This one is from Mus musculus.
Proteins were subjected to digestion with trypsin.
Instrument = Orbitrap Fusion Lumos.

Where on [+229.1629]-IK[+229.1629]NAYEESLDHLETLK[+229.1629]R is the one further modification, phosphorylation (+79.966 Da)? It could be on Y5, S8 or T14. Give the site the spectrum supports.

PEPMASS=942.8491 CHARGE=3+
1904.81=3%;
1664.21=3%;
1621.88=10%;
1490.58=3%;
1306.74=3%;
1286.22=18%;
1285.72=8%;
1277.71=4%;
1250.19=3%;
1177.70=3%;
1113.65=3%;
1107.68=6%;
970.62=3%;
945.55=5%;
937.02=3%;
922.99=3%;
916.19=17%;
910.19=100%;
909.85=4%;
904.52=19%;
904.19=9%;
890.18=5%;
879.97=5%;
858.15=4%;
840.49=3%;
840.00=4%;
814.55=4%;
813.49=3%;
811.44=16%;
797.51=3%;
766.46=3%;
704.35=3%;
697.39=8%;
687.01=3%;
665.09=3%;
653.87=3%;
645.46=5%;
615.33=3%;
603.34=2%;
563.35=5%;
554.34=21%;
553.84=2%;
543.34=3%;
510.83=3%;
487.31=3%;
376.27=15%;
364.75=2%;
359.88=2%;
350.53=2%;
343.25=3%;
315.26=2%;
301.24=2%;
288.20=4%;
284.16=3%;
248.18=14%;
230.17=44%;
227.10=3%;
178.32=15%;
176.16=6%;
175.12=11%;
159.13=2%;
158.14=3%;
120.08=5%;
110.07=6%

On the basis of b(8)++ at 697.39, b(10)++ at 811.44 and b(10)+ at 1621.88, the site that fits is T14, not S8. On the basis of b(8)++ at 697.39, b(10)++ at 811.44 and b(10)+ at 1621.88, the site that fits is T14, not Y5. site: T14 | peptide: [+229.1629]-IK[+229.1629]NAYEESLDHLET[+79.9663]LK[+229.1629]R.

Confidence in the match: 0.99
Matched peaks: y(1)+ (175.12); y(3)+ (645.46); y(7)++ (603.34); b(1)+ (343.25); b(3)+ (814.55); b(6)+ (1177.70); b(7)+ (1306.74); b(7)++ (653.87); b(8)++ (697.39); b(10)+ (1621.88); b(10)++ (811.44); b(11)++ (879.97); y(4)-H3PO4++ (364.75); y(6)-H3PO4+ (970.62); y(7)-H3PO4+ (1107.68); y(7)-H3PO4++ (554.34); a(1)+ (315.26); precursor-H3PO4+++ (910.19); internal K[+229.1629]NA (543.34); H immonium (110.07); whole tag (230.17)